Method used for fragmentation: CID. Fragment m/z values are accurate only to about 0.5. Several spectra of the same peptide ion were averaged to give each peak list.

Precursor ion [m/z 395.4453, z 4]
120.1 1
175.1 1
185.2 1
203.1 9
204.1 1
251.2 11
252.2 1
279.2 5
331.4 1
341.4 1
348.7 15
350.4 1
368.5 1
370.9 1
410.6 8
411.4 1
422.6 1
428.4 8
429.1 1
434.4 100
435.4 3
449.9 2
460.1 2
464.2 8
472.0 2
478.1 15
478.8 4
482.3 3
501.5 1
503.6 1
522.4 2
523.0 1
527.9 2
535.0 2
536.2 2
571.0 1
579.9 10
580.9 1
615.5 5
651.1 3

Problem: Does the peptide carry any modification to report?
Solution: No modifications to list.

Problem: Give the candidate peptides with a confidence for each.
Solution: FMAADSHHSIVHAR
Posterior probability: 99%
Lower-ranked matches: nothing close

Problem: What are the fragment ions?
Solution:
434.4,y12+++
478.1,y13+++
348.7,y9+++
251.2,a2
579.9,y10++
428.4,y12-H2O+++
410.6,y7++ or y11+++
464.2,y4-H2O
279.2,b2
615.5,y11++
478.8,y8++
482.3,y4
651.1,y12++
522.4,y9++
536.2,b5

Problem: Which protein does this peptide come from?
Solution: Sodium/proline symporter (putP, P07117), residues 258 to 271.